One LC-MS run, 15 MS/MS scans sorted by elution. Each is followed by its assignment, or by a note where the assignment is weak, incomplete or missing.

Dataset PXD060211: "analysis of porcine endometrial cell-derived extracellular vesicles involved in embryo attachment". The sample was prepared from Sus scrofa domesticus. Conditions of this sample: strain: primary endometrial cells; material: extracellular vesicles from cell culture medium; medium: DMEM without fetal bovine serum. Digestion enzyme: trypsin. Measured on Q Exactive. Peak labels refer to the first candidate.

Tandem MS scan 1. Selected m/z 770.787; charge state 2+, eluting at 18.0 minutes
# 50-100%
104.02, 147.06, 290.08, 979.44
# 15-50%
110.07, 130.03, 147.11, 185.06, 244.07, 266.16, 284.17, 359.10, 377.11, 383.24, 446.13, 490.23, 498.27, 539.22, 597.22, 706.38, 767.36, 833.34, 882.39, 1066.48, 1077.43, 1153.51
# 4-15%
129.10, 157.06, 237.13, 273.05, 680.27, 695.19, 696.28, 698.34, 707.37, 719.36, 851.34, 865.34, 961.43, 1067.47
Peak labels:
y1	147.11
y2	284.17
y3	383.24
y4	498.27
y6	698.34
y7	865.34
y9	1077.43
y9²⁺	539.22
b2	290.08
b3	377.11
y1-H2O	129.10
y2-H2O	266.16
y7-H3PO4	767.36
y8-H3PO4	882.39
y9-H3PO4	979.44
y9-H3PO4²⁺	490.23
y10-H3PO4	1066.48
y11-H3PO4	1153.51
b3-H2O	359.10
b4-H2O	446.13
a1	147.06
int. VH	237.13
int. PDS[+79.9663]AED	695.19
immonium H	110.07
Match: C[+71.0371]DSSPDS[+79.9663]AEDVHK (high, 90%)
Precursor neutral mass: 1539.559 Da

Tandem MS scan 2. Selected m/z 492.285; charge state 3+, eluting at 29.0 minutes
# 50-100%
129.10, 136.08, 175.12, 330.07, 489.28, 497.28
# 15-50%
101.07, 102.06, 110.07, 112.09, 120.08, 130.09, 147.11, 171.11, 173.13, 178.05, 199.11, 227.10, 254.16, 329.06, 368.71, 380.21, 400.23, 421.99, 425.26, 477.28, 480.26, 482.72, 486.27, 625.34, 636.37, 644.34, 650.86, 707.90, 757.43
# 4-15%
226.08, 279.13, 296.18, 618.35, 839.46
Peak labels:
y1	175.12
y3	400.23
y4	497.28
y5	625.34
y7	839.46
b4²⁺	254.16
b6²⁺	368.71
b7²⁺	425.26
b8²⁺	489.28
y4-NH3	480.26
y11-NH3²⁺	650.86
b2-NH3	296.18
b5-NH3	618.35
parent-NH3³⁺	486.27
immonium Q	101.07
immonium R-NH3	112.09
Match: RRPPQTIQPPQR as its M+1 isotope (very high, 99%)
Modifications: none; Calculated monoisotopic mass: 1472.8324 Da; Share of listed intensity explained: 41%; Bond coverage: 7 of 11; Precursor neutral mass: 1473.833 Da (M+1 peak)

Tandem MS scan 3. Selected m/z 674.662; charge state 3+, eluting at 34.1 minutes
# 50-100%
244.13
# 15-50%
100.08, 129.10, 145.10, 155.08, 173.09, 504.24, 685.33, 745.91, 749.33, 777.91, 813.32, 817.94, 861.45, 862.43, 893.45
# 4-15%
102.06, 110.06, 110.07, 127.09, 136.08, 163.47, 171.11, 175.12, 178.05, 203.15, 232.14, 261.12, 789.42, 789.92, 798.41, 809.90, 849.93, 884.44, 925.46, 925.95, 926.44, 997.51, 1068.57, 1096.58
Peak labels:
y1	175.12
y2	232.14
y7	813.32
y15²⁺	809.90
y18²⁺	925.46
b2	173.09
b11	997.51
b12	1096.58
y9-H2O²⁺	504.24
b2-H2O	155.08
a2	145.10
immonium E	102.06
Match: ATSGSPARPATVLGTM[+31.9898]EMGR (very low, 25%) / ATSGSPARPATVLGTMEM[+31.9898]GR (very low, 15%)
Precursor neutral mass: 2020.964 Da

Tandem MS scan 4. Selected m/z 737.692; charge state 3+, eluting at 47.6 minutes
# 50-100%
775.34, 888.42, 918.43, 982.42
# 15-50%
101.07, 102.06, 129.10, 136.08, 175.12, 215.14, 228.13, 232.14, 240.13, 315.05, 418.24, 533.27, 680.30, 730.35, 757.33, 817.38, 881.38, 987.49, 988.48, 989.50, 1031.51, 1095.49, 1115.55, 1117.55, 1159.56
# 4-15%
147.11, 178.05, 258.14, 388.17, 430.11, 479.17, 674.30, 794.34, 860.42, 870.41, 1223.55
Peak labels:
y1	175.12
y2	232.14
y4	418.24
y5	533.27
y6	680.30
y7	794.34
y8	881.38
y9	982.42
b7	775.34
b7²⁺	388.17
b8	888.42
b9	987.49
b10	1115.55
y7-CH4SO	730.35
y8-CH4SO	817.38
y9-CH4SO	918.43
y10-CH4SO	1031.51
b7-H2O	757.33
b8-H2O	870.41
a8	860.42
int. TL	215.14
int. VQ	228.13
immonium Q	101.07
Match: KAC[+71.0371]NDATLVQITSNM[+15.9949]DSVGR as its M+1 isotope (high, 90%)
Source protein: G protein subunit beta 4 (GNB4, A0A8D0P4X9); Species: Sus scrofa; Precursor neutral mass: 2210.054 Da (M+1 peak)

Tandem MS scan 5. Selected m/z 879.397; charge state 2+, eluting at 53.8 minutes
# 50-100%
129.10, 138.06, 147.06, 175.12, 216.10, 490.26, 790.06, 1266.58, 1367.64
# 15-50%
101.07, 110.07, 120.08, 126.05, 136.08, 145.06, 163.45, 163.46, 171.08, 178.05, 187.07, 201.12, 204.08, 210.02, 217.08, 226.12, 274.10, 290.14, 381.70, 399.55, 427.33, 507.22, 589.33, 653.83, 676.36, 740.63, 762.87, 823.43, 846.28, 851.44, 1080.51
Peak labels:
y1	175.12
y2	290.14
y4	490.26
y5	589.33
y6	676.36
y7	823.43
y9	1080.51
y11	1266.58
y12	1367.64
b2	145.06
b3	216.10
immonium Q	101.07
immonium F	120.08
Match: SGAC[+71.0371]TGEEQFSVSLDR as its M+1 isotope (high, 90%)
Precursor neutral mass: 1756.779 Da (M+1 peak)

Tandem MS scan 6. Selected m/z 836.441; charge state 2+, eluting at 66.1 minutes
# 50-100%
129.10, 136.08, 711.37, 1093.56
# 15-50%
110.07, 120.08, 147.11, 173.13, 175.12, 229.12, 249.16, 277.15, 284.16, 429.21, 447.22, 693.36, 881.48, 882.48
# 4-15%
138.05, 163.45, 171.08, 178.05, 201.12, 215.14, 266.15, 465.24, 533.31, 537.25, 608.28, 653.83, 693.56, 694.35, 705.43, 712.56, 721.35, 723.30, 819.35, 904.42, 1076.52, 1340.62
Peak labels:
y1	175.12
y6	711.37
y8	881.48
y10	1093.56
b2	277.15
b4	465.24
y6-H2O	693.36
y6-NH3	694.35
b4-H2O	447.22
a2	249.16
int. SI-CO	173.13
int. SI	201.12
int. LT	215.14
int. VE	229.12
immonium Y	136.08
Match: YLTSIPDGIPPNVER as its M+1 isotope (high, 90%)
Modifications: none; Calculated monoisotopic mass: 1669.8675 Da; Share of listed intensity explained: 58%; Bond coverage: 6 of 14; Source protein: Immunoglobulin superfamily member 10 (IGSF10, A0A8D0QV45); Species: Sus scrofa; Precursor neutral mass: 1670.867 Da (M+1 peak)

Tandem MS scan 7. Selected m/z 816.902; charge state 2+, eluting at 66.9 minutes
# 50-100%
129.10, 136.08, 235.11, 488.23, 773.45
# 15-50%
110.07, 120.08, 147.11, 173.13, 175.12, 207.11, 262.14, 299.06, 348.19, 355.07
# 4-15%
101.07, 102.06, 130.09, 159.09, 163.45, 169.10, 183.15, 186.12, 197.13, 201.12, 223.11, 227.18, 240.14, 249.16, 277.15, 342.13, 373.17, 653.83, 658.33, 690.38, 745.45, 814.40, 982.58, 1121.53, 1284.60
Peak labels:
y1	147.11
y2	262.14
y4	488.23
y10	1121.53
y11	1284.60
b2	235.11
b3	348.19
y1-H2O	129.10
y1-NH3	130.09
y3-H2O	373.17
a2	207.11
int. IY-CO	249.16
int. IY	277.15
int. PED	342.13
immonium Q	101.07
immonium E	102.06
immonium F	120.08
immonium Y	136.08
Match: YAIYFSQTGLPEDK as its M+1 isotope (very high, 99%)
Modifications: none; Calculated monoisotopic mass: 1630.7879 Da; Share of listed intensity explained: 63%; Bond coverage: 6 of 13; Precursor neutral mass: 1631.789 Da (M+1 peak)

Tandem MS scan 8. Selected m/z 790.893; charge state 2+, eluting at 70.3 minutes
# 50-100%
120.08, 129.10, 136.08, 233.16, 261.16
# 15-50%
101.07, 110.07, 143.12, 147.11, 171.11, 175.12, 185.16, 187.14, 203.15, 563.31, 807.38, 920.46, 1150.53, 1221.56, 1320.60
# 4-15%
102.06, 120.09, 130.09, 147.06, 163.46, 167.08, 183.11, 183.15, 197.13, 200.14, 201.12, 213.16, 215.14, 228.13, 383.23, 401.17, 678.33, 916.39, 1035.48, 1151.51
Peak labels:
y1	175.12
y5	563.31
y6	678.33
y7	807.38
y8	920.46
y9	1035.48
y10	1150.53
y11	1221.56
b2	261.16
a2	233.16
int. VA-CO	143.12
int. VA	171.11
int. SL-H2O	183.11
int. LV-CO	185.16
int. LT-CO	187.14
int. LT-H2O	197.13
int. SL	201.12
int. LV	213.16
int. LT	215.14
immonium E	102.06
immonium F	120.08
Match: FLVADDIEDSSLTR (very high, 99%)
Modifications: none; Calculated monoisotopic mass: 1579.7730 Da; Share of listed intensity explained: 60%; Bond coverage: 9 of 13; Precursor neutral mass: 1579.771 Da

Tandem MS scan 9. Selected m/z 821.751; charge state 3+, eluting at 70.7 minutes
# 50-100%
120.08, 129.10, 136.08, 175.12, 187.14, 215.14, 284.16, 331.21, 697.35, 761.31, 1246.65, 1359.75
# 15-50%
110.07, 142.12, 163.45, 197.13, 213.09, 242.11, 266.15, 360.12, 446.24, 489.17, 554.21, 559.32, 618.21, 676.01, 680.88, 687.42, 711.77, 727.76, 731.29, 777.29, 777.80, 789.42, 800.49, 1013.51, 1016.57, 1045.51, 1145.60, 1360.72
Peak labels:
y1	175.12
y3	331.21
y4	446.24
y5	559.32
y6	687.42
y7	800.49
y9	1016.57
y10	1145.60
y11	1246.65
y12	1359.75
y18²⁺	1045.51
b2	215.14
b2-H2O	197.13
b3-H2O	284.16
a2	187.14
int. PD	213.09
int. PDM[+15.9949]	360.12
int. PDM[+15.9949]E	489.17
int. PDM[+15.9949]EEI	731.29
Match: ITSAPDM[+15.9949]EEILTESEIKLDGVR as its M+1 isotope (very high, 98%)
Modifications: oxidation on M7; Calculated monoisotopic mass: 2461.2258 Da; Share of listed intensity explained: 51%; Bond coverage: 12 of 21; Source protein: Translin-associated protein X (TSNAX, A0A8D0W1X2); Species: Sus scrofa; Precursor neutral mass: 2462.231 Da (M+1 peak)

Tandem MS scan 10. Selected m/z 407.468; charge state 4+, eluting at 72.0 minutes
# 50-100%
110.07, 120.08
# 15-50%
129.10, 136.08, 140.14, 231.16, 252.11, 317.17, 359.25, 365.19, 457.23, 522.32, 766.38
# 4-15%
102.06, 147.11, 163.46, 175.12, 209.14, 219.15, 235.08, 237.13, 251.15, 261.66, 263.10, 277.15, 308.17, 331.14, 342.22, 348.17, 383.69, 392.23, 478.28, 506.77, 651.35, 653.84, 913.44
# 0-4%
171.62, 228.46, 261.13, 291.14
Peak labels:
y1	175.12
y4	651.35
y5	766.38
y5²⁺	383.69
y6	913.44
y6²⁺	457.23
y7²⁺	506.77
b2	252.11
b3	365.19
b4	478.28
b5²⁺	308.17
y4-H2O²⁺	317.17
b2-NH3	235.08
b3-NH3	348.17
int. HV-CO	209.14
int. HV	237.13
int. HL	251.15
int. FD	263.10
immonium E	102.06
immonium H	110.07
immonium F	120.08
immonium Y	136.08
Match: NHLLHVFDEYK[+56.0262]R (low, 55%)
Precursor neutral mass: 1625.843 Da

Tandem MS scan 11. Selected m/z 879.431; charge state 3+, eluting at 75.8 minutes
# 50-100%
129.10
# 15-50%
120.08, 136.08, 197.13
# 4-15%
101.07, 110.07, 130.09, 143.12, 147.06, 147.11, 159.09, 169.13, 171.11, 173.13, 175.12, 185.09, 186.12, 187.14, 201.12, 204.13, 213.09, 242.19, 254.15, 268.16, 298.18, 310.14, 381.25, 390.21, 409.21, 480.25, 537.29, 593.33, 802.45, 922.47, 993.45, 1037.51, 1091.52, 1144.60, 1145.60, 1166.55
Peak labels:
y1	147.11
y2	204.13
y3	390.21
y4	537.29
y7	922.47
y8	1037.51
y9	1166.55
y16²⁺	993.45
y18²⁺	1091.52
b2	242.19
y1-H2O	129.10
y1-NH3	130.09
y2-H2O	186.12
int. PVA	268.16
int. PDP	310.14
int. PVAL	381.25
int. PDPV	409.21
int. PDPVA	480.25
int. PDPVAL	593.33
immonium Q	101.07
immonium F	120.08
immonium W	159.09
Match: LKPDPVALC[+71.0371]ADFQEDEQKFWGK as its M+1 isotope (high, 90%)
Precursor neutral mass: 2635.271 Da (M+1 peak)

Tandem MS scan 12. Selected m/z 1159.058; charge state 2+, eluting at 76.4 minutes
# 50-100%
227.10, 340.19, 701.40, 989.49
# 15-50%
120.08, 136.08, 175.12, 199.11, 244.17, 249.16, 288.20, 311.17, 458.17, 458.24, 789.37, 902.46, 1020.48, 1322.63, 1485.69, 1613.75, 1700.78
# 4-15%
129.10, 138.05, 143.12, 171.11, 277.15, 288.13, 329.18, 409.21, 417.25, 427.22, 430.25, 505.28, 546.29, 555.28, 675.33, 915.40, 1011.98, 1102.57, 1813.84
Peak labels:
y2	244.17
y4	505.28
y6	701.40
b2	171.11
b4	329.18
y1-H2O	129.10
b4-H2O	311.17
b5-H2O	458.24
a2	143.12
int. PC[+71.0371]AD	458.17
immonium F	120.08
Match: AVASFFSSSC[+71.0371]VPC[+71.0371]ADPVNFPK as its M+2 isotope (high, 85%)
Precursor neutral mass: 2316.101 Da (M+2 peak)

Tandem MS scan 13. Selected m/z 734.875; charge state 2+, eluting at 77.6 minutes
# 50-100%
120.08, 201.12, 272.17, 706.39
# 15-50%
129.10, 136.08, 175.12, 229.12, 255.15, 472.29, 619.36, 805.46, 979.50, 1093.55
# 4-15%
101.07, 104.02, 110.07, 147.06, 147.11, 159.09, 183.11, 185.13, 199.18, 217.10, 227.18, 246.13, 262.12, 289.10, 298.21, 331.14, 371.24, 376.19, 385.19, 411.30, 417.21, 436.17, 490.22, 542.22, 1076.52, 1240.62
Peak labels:
y1	175.12
y2	272.17
y3	371.24
y4	472.29
y5	619.36
y6	706.39
y7	805.46
y8	979.50
y9	1093.55
y10	1240.62
b2	229.12
b3	376.19
y2-NH3	255.15
y9-NH3	1076.52
a2	201.12
int. FN	262.12
int. NC[+71.0371]	289.10
int. FNC[+71.0371]	436.17
immonium F	120.08
Match: DLFNC[+71.0371]VSFTVPR (high, 90%)
Precursor neutral mass: 1467.735 Da

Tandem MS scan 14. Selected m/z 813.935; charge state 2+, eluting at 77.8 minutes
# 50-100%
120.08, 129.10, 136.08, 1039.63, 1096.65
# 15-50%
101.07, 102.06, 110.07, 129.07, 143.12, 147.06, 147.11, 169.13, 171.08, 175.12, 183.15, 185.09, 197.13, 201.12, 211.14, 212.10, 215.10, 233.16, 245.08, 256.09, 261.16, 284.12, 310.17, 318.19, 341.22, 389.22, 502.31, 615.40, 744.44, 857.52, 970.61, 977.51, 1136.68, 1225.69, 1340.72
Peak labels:
y1	147.11
y2	310.17
y8	1039.63
y9	1136.68
b2	215.10
y1-H2O	129.10
immonium Q	101.07
immonium Y	136.08
Match: VDC[+71.0371]TPLLYQLVYK as its M+1 isotope (low, 60%)
Precursor neutral mass: 1625.855 Da (M+1 peak)

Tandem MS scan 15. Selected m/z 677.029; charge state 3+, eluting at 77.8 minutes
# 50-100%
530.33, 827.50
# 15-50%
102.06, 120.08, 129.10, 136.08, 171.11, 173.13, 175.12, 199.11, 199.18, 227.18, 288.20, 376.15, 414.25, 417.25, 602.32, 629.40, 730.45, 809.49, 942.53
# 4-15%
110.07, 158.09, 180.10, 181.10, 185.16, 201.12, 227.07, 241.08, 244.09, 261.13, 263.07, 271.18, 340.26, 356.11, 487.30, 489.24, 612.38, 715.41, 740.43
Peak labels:
y1	175.12
y2	288.20
y3	417.25
y4	530.33
y5	629.40
y6	730.45
y7	827.50
y7²⁺	414.25
y8	942.53
b2	227.18
b3	340.26
b4	487.30
b5	602.32
b6	715.41
y1-NH3	158.09
y2-NH3	271.18
y7-H2O	809.49
a2	199.18
int. PT-CO	171.11
int. TV-CO	173.13
int. PT-H2O	181.10
int. PT	199.11
int. TV	201.12
int. NE	244.09
int. LM[+15.9949]	261.13
int. M[+15.9949]D	263.07
int. LM[+15.9949]D	376.15
int. LLM[+15.9949]D	489.24
immonium E	102.06
Match: ILLM[+15.9949]DLNEEDPTVLELR (high, 90%)
Modifications: oxidation on M4; Calculated monoisotopic mass: 2028.0449 Da; Share of listed intensity explained: 83%; Bond coverage: 13 of 16; Precursor neutral mass: 2028.065 Da